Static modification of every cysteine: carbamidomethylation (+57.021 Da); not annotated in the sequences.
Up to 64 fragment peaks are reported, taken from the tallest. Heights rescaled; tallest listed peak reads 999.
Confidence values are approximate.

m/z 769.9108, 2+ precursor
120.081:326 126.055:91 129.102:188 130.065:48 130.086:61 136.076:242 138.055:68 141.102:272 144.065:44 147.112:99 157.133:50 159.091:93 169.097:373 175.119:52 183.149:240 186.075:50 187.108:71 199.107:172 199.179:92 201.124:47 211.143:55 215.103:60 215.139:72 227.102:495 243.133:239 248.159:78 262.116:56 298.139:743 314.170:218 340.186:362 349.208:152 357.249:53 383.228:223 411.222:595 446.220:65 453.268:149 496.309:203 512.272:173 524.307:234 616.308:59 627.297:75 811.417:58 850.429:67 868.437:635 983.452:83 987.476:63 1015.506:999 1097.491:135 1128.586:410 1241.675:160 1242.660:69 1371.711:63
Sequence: APELIFGAIDYTTK 99%
Calculated monoisotopic mass: 1537.8028 Da; Cleavages seen: 11 of 13; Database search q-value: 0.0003; Neutral mass: 1537.807 Da; Order not fixed by the main ion series: A1-P2, A8-I9
Fragment matches:
120.081 imm(F)
129.102 y1-H2O
130.086 y1-NH3
136.076 imm(Y)
141.102 a2
147.112 y1
169.097 b2
199.107 internal PE-CO
215.139 internal EL-CO
227.102 internal PE
243.133 internal EL
248.159 y2
298.139 b3
340.186 internal PEL
349.208 y3
383.228 a4
411.222 b4
453.268 internal PELI
496.309 a5
512.272 y4
524.307 b5
627.297 y5
811.417 y7
850.429 y8-H2O
868.437 y8
1015.506 y9
1128.586 y10
1241.675 y11

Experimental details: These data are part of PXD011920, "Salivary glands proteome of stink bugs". Sample details: material: salivary glands (mature females); extract: soluble protein, trypsin digest. Proteolysis was carried out with trypsin. What were the spectra measured on? Q Exactive Plus.